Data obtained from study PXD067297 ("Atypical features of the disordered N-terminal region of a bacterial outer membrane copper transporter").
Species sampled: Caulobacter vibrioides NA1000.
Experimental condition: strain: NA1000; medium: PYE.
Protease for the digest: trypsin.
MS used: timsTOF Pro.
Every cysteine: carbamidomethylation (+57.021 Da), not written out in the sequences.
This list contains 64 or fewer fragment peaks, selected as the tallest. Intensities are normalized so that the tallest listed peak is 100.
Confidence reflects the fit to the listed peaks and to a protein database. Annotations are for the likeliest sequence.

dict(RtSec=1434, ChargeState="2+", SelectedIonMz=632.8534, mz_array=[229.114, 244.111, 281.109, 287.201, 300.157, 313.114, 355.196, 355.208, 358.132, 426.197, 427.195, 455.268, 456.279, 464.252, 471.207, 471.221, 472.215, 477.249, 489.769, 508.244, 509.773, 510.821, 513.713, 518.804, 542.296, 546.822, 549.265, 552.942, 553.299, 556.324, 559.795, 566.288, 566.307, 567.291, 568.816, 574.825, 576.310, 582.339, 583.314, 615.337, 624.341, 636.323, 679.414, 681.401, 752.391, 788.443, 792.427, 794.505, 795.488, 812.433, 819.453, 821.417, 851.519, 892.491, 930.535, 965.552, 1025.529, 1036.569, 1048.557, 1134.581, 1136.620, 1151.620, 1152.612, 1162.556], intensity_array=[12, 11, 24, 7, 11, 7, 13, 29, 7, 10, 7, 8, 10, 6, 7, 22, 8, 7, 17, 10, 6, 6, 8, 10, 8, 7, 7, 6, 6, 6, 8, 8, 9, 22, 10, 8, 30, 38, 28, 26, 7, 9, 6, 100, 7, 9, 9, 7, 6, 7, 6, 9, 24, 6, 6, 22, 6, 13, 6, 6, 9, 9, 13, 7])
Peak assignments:
355.208	y(3) +HAK
582.339	y(5) +QV
681.401	y(6) +V
851.519	y(8) +GI
965.552	y(9) +N
518.804	y(10)^2 +A
1151.620	y(11) +D
576.310	y(11)^2
300.157	b(3) +IDA
471.221	b(5) +NG
559.795	b(11)^2
1134.581	y(11)-NH3
566.288	b(6)-H2O
892.491	b(9)-H2O
624.341	prec-NH3^2
Putative IDs:
1. IDANGIVQVHAK (0.99)
Modified residues: none | Theoretical neutral mass: 1263.6935 Da | Cleavages seen: 9 of 11 | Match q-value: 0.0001 | Protein: Chaperone protein DnaK (dnaK, P20442) | Location: 473-484 | Observed mass: 1263.692 Da | Specificity: one end was not made by the enzyme | Residues whose order the peaks leave open: Q8-V9, H10-A11